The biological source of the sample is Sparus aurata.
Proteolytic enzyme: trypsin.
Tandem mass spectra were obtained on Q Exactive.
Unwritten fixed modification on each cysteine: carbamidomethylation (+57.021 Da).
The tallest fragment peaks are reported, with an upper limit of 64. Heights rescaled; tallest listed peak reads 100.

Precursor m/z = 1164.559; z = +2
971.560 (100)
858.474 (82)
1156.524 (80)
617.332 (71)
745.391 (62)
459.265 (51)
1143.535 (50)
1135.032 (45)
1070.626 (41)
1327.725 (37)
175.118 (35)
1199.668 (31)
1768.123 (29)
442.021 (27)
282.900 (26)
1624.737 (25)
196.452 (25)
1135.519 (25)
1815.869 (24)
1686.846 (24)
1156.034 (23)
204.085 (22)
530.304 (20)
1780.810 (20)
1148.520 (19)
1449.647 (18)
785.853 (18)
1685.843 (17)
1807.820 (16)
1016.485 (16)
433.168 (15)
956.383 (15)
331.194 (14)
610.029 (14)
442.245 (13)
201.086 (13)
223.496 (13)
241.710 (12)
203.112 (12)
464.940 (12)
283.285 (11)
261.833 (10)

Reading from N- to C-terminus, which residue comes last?
R, that is, arginine.

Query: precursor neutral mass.
The expression (m/z − 1.00728) × 2 evaluates to 2327.103 Da.

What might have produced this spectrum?
AEANQEDDQQEVLLQSAGVQR
Probability: 0.99

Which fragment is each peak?
175.12 y1 | 201.09 b2 | 459.27 y4 | 530.30 y5 | 617.33 y6 | 745.39 y7 | 858.47 y8 | 971.56 y9 | 1070.63 y10 | 1156.03 precursor-NH3^2+ | 1199.67 y11 | 1327.73 y12 | 1685.84 y15 | 1686.85 y15 M+1

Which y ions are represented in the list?
y1, y4, y5, y6, y7, y8, y9, y10, y11, y12 and y15.

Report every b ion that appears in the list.
b2.